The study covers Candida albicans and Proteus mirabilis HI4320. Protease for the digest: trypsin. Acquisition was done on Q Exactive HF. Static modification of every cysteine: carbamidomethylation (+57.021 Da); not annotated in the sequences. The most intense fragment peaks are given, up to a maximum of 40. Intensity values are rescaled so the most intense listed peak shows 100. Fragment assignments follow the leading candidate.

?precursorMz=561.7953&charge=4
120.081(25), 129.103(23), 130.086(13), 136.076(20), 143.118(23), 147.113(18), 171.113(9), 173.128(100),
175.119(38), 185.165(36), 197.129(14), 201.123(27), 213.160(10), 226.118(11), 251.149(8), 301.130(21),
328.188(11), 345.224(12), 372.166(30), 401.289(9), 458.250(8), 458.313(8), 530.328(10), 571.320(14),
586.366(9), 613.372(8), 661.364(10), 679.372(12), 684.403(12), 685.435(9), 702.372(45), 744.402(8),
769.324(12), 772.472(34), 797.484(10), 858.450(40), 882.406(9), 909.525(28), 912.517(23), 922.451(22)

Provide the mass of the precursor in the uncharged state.
M = (m/z − 1.00728) × 4 = 2243.152 Da.

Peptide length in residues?
Its length is 20 residues.

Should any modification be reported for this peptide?
No, none to report.

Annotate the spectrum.
175.119	y1
345.224	y3
458.313	y4
586.366	y5
685.435	y6
772.472	y7
909.525	y8
301.130	b2
372.166	b3
769.324	b7
882.406	b8
136.076	imm. Y

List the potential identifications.
YHAPNEGLIDPQHSVQIGIR (99%)

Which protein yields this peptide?
Agmatinase (speB, B4F1A3, Proteus mirabilis), residues 170 to 189.